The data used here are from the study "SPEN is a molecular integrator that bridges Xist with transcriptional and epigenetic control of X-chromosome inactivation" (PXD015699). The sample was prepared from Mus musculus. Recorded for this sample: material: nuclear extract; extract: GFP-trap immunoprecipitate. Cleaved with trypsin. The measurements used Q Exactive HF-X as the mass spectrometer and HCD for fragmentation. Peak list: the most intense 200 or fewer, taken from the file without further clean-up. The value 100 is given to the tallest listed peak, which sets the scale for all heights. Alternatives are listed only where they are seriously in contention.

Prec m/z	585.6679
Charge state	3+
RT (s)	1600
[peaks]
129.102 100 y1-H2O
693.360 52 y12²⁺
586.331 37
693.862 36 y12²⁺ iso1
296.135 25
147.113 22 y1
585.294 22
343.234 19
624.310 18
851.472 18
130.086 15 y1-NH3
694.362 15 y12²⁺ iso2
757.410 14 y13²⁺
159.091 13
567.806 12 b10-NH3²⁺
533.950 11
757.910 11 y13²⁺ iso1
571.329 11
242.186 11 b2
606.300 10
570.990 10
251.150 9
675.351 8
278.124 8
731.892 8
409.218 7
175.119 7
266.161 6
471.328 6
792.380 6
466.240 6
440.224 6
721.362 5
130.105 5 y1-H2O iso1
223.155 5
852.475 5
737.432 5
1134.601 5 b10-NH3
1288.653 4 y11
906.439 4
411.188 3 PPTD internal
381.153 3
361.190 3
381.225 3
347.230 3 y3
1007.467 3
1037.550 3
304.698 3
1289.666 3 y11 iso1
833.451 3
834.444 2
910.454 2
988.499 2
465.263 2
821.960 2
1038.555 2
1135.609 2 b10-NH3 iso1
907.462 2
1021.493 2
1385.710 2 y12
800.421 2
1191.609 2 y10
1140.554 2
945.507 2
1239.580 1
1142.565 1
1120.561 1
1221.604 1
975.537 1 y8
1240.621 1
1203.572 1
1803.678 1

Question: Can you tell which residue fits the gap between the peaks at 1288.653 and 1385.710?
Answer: Observed 97.057, residue mass 97.053, matched to proline (P).

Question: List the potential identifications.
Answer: LKKPPTDEELKETVK (almost certain, 99%)
Apparently also in the isolation window: SAHLTNPWNEHKPVK (3+), giving 296.135 = b3, 343.234 = y3, 409.218 = b4, 471.328 = y4, 624.310 = b6, 721.362 = b7, 737.432 = y6, 851.472 = y7, 1037.550 = y8